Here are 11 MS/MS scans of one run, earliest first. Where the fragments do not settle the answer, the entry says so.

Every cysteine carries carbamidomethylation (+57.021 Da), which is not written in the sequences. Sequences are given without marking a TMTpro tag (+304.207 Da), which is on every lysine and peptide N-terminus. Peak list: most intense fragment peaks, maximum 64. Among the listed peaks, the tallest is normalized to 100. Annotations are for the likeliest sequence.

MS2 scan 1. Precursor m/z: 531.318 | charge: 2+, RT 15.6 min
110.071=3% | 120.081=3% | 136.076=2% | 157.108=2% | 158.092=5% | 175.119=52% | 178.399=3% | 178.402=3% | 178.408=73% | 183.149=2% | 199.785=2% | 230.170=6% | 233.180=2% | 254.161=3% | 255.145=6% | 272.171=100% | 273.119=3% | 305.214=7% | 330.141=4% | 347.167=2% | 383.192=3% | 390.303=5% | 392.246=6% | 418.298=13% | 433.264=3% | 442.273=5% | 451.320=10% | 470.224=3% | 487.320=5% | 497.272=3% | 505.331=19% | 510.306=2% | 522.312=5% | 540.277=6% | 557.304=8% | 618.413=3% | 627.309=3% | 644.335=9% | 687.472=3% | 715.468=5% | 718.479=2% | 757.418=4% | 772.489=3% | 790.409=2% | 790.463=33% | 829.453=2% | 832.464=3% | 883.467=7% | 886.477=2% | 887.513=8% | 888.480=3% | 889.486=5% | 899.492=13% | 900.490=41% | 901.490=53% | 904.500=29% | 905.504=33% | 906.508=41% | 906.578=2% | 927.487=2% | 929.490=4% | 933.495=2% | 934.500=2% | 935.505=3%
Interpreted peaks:
- 175.119: y1
- 505.331: b2
- 418.298: b1
- 644.335: y6
- 887.513: b6
- 557.304: y5
- 305.214: tag ion
- 540.277: y5-NH3
- 158.092: y1-NH3
- 715.468: b4
- 522.312: prec-H2O²⁺
- 487.320: b2-H2O
- 390.303: a1
- 330.141: y3-NH3
- 687.472: a4
- 273.119: y2-NH3
- 383.192: PLGD internal
- 627.309: y6-NH3
- 772.489: b5
- 347.167: y3
- 157.108: y1-H2O
Suggested sequence: ISPLGDR (35%); alternatively LSPLGDR (35%); alternatively none of these (30%)
The sequence fits with Ile and with Leu.

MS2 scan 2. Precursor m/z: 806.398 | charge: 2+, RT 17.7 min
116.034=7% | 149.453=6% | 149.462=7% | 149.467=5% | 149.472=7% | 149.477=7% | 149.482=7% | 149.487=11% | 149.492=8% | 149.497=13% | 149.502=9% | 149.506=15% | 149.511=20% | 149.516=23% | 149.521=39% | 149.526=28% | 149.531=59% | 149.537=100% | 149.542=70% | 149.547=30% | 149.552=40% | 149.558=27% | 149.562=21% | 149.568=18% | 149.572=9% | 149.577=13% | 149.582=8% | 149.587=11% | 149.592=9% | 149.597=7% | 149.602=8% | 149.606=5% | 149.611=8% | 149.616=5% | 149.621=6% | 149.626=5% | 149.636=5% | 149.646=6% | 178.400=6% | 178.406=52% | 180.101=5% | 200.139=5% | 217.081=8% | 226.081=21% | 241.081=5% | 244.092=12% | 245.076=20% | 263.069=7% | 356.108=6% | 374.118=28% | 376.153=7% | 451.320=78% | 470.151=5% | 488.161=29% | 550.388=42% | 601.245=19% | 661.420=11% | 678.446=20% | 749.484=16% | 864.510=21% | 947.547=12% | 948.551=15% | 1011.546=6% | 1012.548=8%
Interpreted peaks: no assignments
Suggested sequence: no peptide assigned

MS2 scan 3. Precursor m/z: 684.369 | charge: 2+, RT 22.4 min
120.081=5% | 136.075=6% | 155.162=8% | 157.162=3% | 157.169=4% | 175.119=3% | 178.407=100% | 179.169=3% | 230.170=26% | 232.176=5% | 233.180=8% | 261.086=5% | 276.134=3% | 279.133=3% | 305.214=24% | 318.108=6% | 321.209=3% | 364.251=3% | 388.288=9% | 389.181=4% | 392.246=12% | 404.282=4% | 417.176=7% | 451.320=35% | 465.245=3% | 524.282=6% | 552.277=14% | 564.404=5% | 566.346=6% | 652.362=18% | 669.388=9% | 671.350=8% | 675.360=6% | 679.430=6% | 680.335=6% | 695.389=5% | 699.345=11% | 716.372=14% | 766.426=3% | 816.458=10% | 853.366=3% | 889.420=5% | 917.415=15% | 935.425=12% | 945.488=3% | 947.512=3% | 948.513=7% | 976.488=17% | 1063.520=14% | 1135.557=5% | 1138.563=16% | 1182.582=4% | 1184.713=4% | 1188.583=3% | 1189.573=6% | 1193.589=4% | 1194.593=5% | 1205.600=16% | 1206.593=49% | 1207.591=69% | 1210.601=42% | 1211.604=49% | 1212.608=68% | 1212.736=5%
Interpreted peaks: no assignments
Suggested sequence: unknown

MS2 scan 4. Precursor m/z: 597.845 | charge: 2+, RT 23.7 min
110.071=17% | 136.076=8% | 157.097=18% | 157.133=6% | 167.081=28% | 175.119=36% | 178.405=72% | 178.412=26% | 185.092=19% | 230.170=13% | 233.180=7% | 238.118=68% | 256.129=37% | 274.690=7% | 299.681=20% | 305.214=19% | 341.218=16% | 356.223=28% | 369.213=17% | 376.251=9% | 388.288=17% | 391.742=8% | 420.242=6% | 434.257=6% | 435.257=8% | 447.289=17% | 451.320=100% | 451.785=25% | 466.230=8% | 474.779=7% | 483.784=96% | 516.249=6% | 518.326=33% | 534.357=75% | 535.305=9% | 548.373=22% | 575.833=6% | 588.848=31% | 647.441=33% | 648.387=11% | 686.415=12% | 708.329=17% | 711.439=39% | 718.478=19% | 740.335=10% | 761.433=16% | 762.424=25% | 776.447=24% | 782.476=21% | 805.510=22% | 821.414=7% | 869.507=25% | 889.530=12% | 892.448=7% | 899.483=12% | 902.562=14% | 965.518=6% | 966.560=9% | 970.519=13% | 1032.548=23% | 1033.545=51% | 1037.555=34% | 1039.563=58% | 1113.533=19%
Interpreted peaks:
- 175.119: y1
- 776.447: b4
- 305.214: tag ion
- 761.433: y6
- 889.530: b5
- 648.387: b3
- 535.305: b2
- 434.257: b1
Suggested sequence: ETLQLMR (80%); alternatively none of these (20%)

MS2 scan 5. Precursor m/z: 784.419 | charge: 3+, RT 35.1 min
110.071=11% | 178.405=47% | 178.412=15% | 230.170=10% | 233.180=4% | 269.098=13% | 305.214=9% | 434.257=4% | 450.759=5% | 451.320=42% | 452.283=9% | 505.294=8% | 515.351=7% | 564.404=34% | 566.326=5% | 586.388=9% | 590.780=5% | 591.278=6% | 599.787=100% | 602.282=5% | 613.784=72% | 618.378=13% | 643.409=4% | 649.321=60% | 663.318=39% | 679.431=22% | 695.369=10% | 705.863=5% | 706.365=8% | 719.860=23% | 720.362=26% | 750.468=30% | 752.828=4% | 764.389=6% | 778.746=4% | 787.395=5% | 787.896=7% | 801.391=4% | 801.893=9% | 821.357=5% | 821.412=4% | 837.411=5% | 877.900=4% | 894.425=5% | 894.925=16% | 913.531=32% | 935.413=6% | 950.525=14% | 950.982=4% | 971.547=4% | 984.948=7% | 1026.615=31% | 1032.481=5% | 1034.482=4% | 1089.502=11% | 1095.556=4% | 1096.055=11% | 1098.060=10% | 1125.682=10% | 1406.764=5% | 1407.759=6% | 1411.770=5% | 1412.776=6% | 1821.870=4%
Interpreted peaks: no assignments
Suggested sequence: no confident match

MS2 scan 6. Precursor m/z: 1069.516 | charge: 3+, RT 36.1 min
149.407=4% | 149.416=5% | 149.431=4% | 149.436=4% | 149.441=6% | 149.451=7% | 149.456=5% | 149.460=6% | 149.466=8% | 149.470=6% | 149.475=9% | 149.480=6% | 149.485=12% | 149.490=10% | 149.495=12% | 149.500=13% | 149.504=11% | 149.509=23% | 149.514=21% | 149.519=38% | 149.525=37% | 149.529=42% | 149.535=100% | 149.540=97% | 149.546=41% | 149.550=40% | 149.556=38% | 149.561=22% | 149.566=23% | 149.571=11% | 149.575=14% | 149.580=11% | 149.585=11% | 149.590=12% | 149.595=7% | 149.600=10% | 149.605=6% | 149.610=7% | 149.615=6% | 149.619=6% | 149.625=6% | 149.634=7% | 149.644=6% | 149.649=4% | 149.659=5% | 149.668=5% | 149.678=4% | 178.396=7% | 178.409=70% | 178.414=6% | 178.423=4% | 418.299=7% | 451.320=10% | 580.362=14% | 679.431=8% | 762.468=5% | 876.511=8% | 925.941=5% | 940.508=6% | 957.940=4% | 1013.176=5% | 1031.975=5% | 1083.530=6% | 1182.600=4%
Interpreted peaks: no assignments
Suggested sequence: none found

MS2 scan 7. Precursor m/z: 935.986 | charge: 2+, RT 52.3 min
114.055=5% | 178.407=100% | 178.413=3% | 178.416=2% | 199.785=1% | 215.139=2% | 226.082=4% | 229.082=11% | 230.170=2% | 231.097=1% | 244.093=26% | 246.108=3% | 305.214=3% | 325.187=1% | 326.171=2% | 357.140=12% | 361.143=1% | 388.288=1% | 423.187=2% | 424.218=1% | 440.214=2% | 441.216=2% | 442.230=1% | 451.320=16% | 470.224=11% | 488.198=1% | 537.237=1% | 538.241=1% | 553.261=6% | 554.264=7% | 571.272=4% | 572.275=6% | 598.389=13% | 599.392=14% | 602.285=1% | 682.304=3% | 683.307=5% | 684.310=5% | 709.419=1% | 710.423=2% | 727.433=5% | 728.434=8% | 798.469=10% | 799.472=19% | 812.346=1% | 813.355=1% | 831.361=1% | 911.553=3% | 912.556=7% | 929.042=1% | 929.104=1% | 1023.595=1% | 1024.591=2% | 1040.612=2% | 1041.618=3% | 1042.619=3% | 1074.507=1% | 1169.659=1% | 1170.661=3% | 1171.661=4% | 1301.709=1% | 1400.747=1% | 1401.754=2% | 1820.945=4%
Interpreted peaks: no assignments
Suggested sequence: unknown

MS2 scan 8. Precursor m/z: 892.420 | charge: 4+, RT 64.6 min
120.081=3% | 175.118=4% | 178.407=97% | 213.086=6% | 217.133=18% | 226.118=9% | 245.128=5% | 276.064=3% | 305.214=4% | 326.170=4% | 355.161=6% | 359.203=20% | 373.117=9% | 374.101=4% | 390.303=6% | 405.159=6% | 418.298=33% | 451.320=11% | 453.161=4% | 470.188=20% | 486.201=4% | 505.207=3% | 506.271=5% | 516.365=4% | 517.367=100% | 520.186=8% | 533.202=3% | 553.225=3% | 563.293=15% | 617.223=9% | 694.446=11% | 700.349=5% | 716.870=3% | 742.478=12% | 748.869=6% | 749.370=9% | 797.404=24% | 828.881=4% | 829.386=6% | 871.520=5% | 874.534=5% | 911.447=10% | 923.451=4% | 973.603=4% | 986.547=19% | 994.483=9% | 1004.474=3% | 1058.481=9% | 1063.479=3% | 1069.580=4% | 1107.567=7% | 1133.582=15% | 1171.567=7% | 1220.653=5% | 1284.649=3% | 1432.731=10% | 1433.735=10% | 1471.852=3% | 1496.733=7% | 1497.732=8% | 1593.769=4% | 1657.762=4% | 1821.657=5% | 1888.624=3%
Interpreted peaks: no assignments
Suggested sequence: no reliable match

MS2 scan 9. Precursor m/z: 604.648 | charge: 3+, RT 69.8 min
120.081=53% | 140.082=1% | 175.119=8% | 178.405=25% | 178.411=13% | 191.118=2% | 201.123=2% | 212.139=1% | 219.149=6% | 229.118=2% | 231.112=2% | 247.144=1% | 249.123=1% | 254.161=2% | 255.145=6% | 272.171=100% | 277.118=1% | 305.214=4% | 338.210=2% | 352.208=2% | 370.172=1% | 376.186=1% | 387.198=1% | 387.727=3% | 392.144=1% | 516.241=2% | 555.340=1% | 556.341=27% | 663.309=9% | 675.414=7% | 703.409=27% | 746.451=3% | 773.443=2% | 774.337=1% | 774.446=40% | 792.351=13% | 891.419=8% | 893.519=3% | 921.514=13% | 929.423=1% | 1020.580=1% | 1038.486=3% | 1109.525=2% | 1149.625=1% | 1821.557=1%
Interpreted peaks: no assignments
Suggested sequence: none found

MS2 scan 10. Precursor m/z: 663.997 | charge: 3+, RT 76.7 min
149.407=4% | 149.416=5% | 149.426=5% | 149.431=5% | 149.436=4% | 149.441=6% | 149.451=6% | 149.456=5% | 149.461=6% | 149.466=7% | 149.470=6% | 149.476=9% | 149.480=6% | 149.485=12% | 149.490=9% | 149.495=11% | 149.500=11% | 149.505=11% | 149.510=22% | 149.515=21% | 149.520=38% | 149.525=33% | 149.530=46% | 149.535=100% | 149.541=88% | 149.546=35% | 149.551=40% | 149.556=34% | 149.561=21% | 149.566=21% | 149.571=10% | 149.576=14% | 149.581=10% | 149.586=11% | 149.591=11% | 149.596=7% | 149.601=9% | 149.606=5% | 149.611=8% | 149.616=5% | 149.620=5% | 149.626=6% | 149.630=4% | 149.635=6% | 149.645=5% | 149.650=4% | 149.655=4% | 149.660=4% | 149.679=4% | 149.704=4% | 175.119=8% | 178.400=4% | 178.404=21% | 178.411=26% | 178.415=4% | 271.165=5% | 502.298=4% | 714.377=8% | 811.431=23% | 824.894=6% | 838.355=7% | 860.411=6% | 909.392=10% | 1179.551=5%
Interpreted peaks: no assignments
Suggested sequence: unidentified

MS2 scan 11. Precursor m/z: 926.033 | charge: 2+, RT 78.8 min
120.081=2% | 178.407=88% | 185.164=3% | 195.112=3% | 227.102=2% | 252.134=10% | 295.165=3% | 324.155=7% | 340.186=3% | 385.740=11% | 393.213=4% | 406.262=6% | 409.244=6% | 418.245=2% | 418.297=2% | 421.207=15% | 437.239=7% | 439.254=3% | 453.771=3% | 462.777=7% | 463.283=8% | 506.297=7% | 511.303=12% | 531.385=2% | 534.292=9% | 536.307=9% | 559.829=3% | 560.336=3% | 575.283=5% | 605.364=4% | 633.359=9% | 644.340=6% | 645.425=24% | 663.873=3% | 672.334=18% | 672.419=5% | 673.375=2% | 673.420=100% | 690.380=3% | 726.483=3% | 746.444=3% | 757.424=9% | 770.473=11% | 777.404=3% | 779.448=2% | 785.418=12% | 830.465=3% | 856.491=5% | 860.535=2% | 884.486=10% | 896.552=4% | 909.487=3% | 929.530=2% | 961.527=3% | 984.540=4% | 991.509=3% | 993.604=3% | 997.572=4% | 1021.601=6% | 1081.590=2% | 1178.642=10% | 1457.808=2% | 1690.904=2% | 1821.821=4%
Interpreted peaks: no assignments
Suggested sequence: no confident match

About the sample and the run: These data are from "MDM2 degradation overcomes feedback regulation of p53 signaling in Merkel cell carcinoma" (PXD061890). The sample material stems from Homo sapiens. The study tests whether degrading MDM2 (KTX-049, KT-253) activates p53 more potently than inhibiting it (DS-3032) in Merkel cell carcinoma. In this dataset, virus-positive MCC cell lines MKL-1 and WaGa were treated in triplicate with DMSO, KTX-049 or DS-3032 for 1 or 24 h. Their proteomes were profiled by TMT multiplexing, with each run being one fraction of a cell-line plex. Enzyme: trypsin. MS instrument: Orbitrap Fusion Lumos | fragmentation: HCD.